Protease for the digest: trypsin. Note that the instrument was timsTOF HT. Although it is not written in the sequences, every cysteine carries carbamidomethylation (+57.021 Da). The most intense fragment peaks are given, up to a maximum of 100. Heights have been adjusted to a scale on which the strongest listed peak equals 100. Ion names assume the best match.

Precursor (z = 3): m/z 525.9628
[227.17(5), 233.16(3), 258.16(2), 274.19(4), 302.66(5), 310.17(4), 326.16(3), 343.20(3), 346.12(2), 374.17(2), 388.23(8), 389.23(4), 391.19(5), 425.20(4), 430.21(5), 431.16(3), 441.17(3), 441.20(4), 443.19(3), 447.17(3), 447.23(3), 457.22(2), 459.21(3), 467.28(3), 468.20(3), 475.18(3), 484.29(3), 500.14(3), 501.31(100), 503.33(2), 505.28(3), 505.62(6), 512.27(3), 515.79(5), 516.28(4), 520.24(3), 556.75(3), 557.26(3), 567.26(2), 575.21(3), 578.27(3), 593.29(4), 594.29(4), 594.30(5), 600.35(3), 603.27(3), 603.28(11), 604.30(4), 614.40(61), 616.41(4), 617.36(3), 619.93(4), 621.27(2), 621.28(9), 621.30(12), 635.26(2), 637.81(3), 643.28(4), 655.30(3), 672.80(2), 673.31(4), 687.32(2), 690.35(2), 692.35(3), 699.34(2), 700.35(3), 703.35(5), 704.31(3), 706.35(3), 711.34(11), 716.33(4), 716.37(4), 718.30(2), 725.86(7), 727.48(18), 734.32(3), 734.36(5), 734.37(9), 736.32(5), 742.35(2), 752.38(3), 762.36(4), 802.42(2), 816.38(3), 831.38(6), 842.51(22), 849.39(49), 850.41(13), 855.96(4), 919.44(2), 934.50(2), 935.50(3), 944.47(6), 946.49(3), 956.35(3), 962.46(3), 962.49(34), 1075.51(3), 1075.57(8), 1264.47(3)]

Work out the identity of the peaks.
274.19  y2 +VR
388.23  y3 +N
501.31  y4 +I
614.40  y5 +I
727.48  y6 +L
842.51  y7 +D
520.24  b4
621.28  b5 +T
734.37  b6 +I
849.39  b7 +D
425.20  b7^2
962.49  b8 +L
1075.57  b9 +I
484.29  y4-17
258.16  b2-18
374.17  b3-17
603.28  b5-18
716.37  b6-18
831.38  b7-18
944.47  b8-18
593.29  a5

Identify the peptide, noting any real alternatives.
KFDETIDLIINVR - 99%

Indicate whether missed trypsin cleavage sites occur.
No cut occurred after K1, so the count is 1.

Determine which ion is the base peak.
The signal at m/z 501.31 corresponds to y4, namely the last 4 residues (INVR), charge 1+.

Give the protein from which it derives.
50S ribosomal protein L1 (NEF87_004208, A0ABY6HWL4), residues 32 to 44.

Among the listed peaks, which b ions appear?
b4, b5, b6, b7, b8 and b9.